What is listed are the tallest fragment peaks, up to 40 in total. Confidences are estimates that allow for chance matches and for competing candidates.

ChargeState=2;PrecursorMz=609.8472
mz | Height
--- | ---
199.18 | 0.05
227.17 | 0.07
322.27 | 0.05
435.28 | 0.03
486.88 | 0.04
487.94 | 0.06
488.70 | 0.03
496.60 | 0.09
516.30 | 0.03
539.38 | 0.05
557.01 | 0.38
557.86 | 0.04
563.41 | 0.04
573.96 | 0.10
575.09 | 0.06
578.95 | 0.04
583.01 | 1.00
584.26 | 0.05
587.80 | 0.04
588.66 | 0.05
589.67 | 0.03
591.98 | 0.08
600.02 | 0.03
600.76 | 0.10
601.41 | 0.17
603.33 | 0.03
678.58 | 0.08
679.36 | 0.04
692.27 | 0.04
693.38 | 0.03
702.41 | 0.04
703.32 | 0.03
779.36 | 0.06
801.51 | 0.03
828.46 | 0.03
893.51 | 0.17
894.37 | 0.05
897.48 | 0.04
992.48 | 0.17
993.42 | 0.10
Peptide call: ILVNSEQLFR
Reliability: secure
Alternatives: -
Mods: none; Theoretical neutral mass: 1217.6768 Da; Precursor mass error: +2.5 ppm; Explained intensity: 29%; Cleavages seen: 7 of 9; Observed mass: 1217.680 Da
Assigned peaks:
199.18: a(2)+
227.17: b(2)+
322.27: y(2)+
435.28: y(3)+
496.60: y(8)++
563.41: y(4)+
600.76: precursor-H2O++
692.27: y(5)+
779.36: y(6)+
893.51: y(7)+
894.37: y(7)+ M+1
897.48: b(8)+
992.48: y(8)+
993.42: y(8)+ M+1

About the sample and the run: Sample: Eubacterium limosum. Experimental condition: strain: ATCC 8486; genome: CP019962.1; material: cells; treatment: gamma-butyrobetaine as growth substrate; dose: 50 mM; medium: defined anaerobic low salt medium. The proteins underwent trypsin digestion. Tandem mass spectra were obtained on Orbitrap Fusion. The fragment scans are low resolution (about ±0.5 m/z).